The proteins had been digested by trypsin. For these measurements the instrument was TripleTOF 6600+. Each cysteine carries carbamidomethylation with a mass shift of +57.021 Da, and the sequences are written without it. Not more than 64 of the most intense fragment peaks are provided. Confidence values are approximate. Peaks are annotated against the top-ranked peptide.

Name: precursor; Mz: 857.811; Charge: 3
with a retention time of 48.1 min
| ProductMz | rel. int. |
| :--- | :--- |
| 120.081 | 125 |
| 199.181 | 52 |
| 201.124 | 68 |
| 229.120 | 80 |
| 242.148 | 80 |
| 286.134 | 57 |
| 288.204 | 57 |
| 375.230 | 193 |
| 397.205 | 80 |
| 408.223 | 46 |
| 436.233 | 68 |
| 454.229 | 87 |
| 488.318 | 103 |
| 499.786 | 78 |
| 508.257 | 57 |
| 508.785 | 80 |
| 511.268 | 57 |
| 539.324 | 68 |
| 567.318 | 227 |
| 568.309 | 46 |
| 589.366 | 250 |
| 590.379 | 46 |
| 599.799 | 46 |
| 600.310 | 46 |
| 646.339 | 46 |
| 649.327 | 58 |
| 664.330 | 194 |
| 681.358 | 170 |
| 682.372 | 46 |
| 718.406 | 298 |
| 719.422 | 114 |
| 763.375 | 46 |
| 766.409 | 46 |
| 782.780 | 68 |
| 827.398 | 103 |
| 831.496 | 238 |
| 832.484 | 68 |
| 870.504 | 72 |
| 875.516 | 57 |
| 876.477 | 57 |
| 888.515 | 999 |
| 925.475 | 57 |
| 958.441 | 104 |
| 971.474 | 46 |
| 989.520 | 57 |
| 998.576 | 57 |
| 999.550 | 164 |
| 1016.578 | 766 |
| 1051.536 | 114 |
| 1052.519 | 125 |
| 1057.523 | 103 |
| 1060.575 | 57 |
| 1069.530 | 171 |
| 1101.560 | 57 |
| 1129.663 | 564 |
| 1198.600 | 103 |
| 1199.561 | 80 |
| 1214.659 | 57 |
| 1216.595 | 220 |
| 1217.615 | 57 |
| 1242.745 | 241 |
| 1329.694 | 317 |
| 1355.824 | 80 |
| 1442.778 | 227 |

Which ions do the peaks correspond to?
288.204 (y2), 375.230 (y3), 488.318 (y4), 589.366 (y5), 718.406 (y6), 831.496 (y7), 888.515 (y8), 1016.578 (y9), 508.785 (y9++), 1129.663 (y10), 1242.745 (y11), 1355.824 (y12), 229.120 (b2), 286.134 (b3), 454.229 (b5), 567.318 (b6), 681.358 (b7), 925.475 (b9), 1069.530 (b11), 1216.595 (b12), 1329.694 (b13), 1442.778 (b14), 870.504 (y8-H2O), 998.576 (y9-H2O), 999.550 (y9-NH3), 499.786 (y9-H2O++), 664.330 (b7-NH3), 1051.536 (b11-H2O), 1052.519 (b11-NH3), 1198.600 (b12-H2O), 1199.561 (b12-NH3), 201.124 (a2), 242.148 (int LQ), 120.081 (imm(F))

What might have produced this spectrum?
DLGPALNPFGSFLLLQGLETLSLR
Chance of being right: 0.99
Competing matches: nothing close

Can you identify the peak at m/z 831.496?
What appears at m/z 831.496 is y7, namely the last 7 residues (LETLSLR), charge 1+.

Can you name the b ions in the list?
b2, b3, b5, b6, b7, b9, b11, b12, b13 and b14.

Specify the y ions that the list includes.
y2, y3, y4, y5, y6, y7, y8, y9, y10, y11 and y12.

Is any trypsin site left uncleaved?
None were missed.